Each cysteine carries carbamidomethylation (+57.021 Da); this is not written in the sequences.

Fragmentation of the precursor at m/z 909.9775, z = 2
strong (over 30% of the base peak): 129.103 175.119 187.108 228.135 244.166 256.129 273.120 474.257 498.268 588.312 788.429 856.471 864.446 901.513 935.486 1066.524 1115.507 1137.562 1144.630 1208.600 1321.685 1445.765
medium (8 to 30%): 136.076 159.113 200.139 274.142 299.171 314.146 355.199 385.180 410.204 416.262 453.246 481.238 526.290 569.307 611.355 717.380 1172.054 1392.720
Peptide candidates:
1. IGGAQAIAAMAFGTESVPK (0.99)
Modifications: none
Theoretical neutral mass: 1817.9346 Da
Backbone bonds with an ion: 11 of 18
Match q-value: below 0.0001
Measured neutral mass: 1817.940 Da
Peak annotations: 129.103 -> y1-H2O | 159.113 -> int SV-CO | 187.108 -> int SV | 200.139 -> a3 | 228.135 -> b3 | 244.166 -> y2 | 299.171 -> b4 | 314.146 -> int GGAQ | 410.204 -> b5-NH3 | 481.238 -> b6-NH3 | 498.268 -> b6 | 611.355 -> b7 | 717.380 -> y7 | 864.446 -> y8 | 935.486 -> y9 | 1066.524 -> y10 | 1137.562 -> y11 | 1208.600 -> y12 | 1321.685 -> y13 | 1392.720 -> y14

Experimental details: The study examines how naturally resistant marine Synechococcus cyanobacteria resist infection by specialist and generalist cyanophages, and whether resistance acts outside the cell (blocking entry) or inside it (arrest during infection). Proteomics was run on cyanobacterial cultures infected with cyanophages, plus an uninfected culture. Conditions of this sample: organism: Synechococcus; treatment: cyanophage infection. Enzyme used for proteolysis: trypsin. These are HCD spectra acquired on Q Exactive.